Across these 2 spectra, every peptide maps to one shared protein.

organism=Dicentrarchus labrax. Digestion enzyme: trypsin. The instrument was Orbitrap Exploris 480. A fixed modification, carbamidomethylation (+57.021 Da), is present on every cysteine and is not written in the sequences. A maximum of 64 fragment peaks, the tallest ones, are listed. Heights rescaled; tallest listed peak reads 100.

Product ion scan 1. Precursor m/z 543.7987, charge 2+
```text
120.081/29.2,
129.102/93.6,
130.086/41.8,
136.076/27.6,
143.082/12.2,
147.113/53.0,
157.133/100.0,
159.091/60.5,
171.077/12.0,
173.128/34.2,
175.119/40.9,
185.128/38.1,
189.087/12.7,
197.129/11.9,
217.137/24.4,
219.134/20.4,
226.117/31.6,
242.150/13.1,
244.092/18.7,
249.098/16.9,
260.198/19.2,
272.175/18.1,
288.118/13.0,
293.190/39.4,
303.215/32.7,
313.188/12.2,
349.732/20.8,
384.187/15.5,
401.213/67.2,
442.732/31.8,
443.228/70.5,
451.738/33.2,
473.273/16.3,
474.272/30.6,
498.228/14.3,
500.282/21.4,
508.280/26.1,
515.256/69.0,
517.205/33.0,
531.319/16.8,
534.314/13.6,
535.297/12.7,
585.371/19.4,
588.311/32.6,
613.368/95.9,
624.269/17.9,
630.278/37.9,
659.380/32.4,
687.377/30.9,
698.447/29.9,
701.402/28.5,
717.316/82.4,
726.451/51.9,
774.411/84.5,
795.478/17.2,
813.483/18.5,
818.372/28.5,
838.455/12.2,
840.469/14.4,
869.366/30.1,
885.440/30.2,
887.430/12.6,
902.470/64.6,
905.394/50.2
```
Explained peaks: y1-18 at 129.102 | y1-17 at 130.086 | y1 at 147.113 | a2 at 157.133 | b2 at 185.128 | y2 at 303.215 | b3 at 313.188 | y3-17 at 401.213 | y7-18(2+) at 442.732 | y7-17(2+) at 443.228 | y7(2+) at 451.738 | y8(2+) at 508.280 | y4 at 531.319 | y5 at 659.380 | y6 at 774.411 | y7-17 at 885.440 | y7 at 902.470
Likeliest peptide: ALQDQLDRK - secure

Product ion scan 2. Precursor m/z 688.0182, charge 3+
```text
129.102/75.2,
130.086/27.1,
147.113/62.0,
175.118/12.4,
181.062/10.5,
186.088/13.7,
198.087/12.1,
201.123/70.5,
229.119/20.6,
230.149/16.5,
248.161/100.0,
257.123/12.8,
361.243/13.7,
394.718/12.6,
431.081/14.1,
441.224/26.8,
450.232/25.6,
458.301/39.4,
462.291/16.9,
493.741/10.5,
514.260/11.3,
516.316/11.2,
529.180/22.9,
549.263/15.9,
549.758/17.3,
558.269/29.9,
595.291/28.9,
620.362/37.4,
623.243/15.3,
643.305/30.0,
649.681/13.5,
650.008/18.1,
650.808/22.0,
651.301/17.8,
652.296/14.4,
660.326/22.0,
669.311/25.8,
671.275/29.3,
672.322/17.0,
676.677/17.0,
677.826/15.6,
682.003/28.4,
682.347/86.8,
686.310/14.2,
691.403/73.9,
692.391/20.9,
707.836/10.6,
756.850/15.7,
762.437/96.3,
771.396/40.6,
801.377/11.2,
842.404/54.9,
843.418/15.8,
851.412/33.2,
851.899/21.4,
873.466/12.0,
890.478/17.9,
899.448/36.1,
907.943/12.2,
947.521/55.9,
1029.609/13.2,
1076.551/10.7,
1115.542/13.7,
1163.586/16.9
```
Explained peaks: y1-18 at 129.102 | y1-17 at 130.086 | y1 at 147.113 | GQ internal at 186.088 | a2 at 201.123 | b2 at 229.119 | y2-18 at 230.149 | y2 at 248.161 | GQA internal at 257.123 | y3 at 361.243 | b7-18(2+) at 441.224 | b7(2+) at 450.232 | y4 at 462.291 | b8(2+) at 493.741 | b4 at 514.260 | b9-18(2+) at 549.263 | b9-17(2+) at 549.758 | b9(2+) at 558.269 | y6 at 620.362 | b5 at 643.305 | b11(2+) at 650.808 | b12-17(2+) at 677.826 | precursor-18(3+) at 682.003 | precursor-17(3+) at 682.347 | y7 at 691.403 | b14-17(2+) at 756.850 | y8 at 762.437 | b6 at 771.396 | b16-18(2+) at 842.404 | b16(2+) at 851.412 | y9-17 at 873.466 | y9 at 890.478 | b7 at 899.448 | b17(2+) at 907.943 | y10 at 947.521 | y11 at 1076.551 | b9 at 1115.542 | y12 at 1163.586
Likeliest peptide: N(deam)IEREKQSEGQAASATITK - probable

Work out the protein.
B30.2/SPRY domain-containing protein (si:ch211-14a17.10, A0A8P4GA14).